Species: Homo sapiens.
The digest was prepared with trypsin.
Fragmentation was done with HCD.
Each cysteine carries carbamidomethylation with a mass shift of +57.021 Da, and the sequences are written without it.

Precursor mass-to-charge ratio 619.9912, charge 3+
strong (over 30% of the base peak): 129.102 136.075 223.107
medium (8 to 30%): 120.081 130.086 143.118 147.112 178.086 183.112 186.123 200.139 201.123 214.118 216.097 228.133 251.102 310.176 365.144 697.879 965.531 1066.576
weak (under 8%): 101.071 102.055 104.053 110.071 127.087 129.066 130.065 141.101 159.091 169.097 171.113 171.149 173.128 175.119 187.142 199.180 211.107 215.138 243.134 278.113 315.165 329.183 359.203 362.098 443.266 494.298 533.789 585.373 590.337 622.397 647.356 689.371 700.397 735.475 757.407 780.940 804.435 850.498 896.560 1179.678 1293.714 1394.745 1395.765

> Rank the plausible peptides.
SYNVTNLTDDLKALYK (confident)

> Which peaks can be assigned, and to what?
147.112 is y1 +K, 310.176 is y2 +Y, 494.298 is y4 +AL, 622.397 is y5 +K, 735.475 is y6 +L, 850.498 is y7 +D, 965.531 is y8 +D, 1066.576 is y9 +T, 533.789 is y9++, 590.337 is y10++ +L, 1293.714 is y11 +N, 647.356 is y11++, 1394.745 is y12 +T, 697.879 is y12++, 804.435 is y14++ +NV, 251.102 is b2 +SY, 365.144 is b3 +N, 129.102 is y1-H2O, 130.086 is y1-NH3, 689.371 is y12-NH3++, 223.107 is a2, 173.128 is internal VT-CO, 183.112 is internal VT-H2O, 186.123 is internal NV-CO, 187.142 is internal LT-CO, 200.139 is internal KA, 201.123 is internal VT, 214.118 is internal NV, 215.138 is internal LT, 216.097 is internal TN, 228.133 is internal NL, 278.113 is internal YN, 315.165 is internal NVT, 329.183 is internal TNL, 136.075 is imm Y

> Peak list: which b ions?
b2 and b3.